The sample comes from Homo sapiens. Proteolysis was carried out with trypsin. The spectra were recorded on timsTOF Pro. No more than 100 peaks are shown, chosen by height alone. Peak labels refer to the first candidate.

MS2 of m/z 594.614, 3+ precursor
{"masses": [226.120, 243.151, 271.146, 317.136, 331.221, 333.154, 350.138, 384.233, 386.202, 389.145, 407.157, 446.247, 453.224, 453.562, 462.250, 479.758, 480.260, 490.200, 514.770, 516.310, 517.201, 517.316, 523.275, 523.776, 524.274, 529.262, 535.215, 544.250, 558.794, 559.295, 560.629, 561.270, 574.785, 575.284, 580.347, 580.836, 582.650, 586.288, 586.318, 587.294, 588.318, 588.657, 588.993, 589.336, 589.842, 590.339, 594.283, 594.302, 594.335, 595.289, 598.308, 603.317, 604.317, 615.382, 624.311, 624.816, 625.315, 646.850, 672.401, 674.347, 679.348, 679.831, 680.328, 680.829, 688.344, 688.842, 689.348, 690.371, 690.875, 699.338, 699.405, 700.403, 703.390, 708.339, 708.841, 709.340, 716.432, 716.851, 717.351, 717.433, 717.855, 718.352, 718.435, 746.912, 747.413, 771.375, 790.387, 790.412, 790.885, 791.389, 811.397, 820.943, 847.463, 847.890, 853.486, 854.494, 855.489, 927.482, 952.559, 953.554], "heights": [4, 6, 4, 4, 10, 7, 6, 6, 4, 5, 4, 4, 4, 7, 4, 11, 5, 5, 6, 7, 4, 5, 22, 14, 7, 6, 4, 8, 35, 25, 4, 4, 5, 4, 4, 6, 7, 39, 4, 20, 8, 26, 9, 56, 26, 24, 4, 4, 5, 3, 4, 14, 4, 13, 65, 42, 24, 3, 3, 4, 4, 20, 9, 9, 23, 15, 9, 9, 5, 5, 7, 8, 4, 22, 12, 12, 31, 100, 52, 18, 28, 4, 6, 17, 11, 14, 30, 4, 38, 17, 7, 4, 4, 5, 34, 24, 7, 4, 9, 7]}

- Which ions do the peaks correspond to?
  - 331.22: y2
- 333.15: internal FGQ
- 350.14: b3
- 389.15: b4-H2O
- 407.16: b4
- 446.25: y3
- 479.76: y8++
- 480.26: y8++ 13C
- 517.20: b5-H2O
- 523.28: y9++
- 523.78: y9++ 13C
- 524.27: y9++ 13C2
- 535.22: b5
- 544.25: y4-NH3
- 558.79: y10++
- 559.30: y10++ 13C
- 561.27: y4
- 624.31: y11++
- 624.82: y11++ 13C
- 625.32: y11++ 13C2
- 679.35: y12-H2O++
- 679.83: y12-NH3++
- 680.33: y12-NH3++ 13C
- 680.83: y12-NH3++ 13C2
- 688.34: y12++
- 688.84: y12++ 13C
- 689.35: y12++ 13C2
- 708.34: y13-NH3++
- 708.84: y13-NH3++ 13C
- 709.34: y13-NH3++ 13C2
- 716.85: y13++
- 717.35: y13++ 13C
- 717.86: y13++ 13C2
- 718.35: y13++ 13C3
- 771.38: y6-NH3
- 790.39: y14++
- 790.89: y14++ 13C
- 791.39: y14++ 13C2
- 847.89: y15++

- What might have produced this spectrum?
  1) SDFGQMASGLNIDDRR [confident, 99%]

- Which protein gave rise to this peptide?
  Microtubule-associated protein 2 (MAP2, P11137), residues 1051 to 1066.

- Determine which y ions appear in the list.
  y2, y3, y4, y8, y9, y10, y11, y12, y13, y14 and y15.